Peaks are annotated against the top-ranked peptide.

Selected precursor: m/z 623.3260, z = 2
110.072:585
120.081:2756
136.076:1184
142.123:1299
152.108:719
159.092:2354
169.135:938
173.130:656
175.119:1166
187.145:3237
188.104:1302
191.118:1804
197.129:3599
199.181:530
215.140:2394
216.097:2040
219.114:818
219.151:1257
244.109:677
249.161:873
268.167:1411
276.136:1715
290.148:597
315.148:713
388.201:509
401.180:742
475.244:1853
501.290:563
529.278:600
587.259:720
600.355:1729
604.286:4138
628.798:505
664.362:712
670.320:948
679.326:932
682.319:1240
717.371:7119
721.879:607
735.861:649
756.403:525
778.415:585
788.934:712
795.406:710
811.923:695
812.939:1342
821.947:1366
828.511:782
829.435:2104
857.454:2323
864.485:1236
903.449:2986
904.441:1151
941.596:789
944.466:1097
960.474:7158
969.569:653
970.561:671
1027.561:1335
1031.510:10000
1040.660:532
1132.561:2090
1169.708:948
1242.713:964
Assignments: 159.092 = immonium W, 175.119 = y1, 187.145 = a2, 197.129 = b2-H2O, 215.140 = b2, 244.109 = internal GW, 268.167 = b3-H2O, 315.148 = internal AGW, 475.244 = y3, 529.278 = b5, 587.259 = y4-NH3, 604.286 = y4, 717.371 = y5, 903.449 = y6, 960.474 = y7, 1031.510 = y8, 1132.561 = y9
Matches:
#1 LTAGWLENWR (confidence 0.99)
Chemical formula: C58H84N16O15; Error: +5.8 ppm; Intensity explained: 52%; Bonds covered: 8 of 9; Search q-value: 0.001; From protein: DUF1638 domain-containing protein (SAMN02745219_01781, A0A1M6GPN2); Observed mass: 1244.637 Da

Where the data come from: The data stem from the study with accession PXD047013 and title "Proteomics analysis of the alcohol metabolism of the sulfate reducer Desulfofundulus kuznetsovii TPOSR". The sample derives from Desulfofundulus sp. TPOSR. The sample: strain: TPOSR (DSM 110707); genome: GCF_011393055.1; material: cells; treatment: lactate (20 mM) as electron donor; time: mid-exponential phase. Proteins were cut into peptides with trypsin. Tandem mass spectra were obtained on Orbitrap Exploris 480 by means of HCD fragmentation.